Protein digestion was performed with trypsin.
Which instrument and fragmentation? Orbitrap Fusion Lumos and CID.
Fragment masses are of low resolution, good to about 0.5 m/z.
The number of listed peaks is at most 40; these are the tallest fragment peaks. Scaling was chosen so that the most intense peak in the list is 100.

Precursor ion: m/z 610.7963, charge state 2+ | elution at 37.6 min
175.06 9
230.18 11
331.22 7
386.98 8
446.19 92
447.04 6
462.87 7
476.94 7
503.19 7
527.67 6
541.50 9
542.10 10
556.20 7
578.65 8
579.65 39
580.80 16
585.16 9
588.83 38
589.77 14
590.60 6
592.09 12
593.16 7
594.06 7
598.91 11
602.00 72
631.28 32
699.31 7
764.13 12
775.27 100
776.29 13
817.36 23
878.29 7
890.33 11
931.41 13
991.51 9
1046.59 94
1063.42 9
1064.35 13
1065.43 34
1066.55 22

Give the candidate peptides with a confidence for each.
[+229.1629]-TDGQWNDR
Estimated confidence: 99%

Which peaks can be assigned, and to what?
y(1) = 175.06, y(6) = 775.27, y(7) = 890.33, b(1) = 331.22, b(2) = 446.19, b(3) = 503.19, b(4) = 631.28, b(5) = 817.36, b(6) = 931.41, b(7) = 1046.59, p-H2O++ = 602.00, b(2) M+1 = 447.04, y(6) M+1 = 776.29

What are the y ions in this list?
y1, y6 and y7.

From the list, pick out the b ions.
b1, b2, b3, b4, b5, b6 and b7.

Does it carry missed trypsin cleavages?
No site was missed.

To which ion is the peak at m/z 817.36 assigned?
Assignment for m/z 817.36: b(5), i.e. the first 5 residues (TDGQW), charge 1+.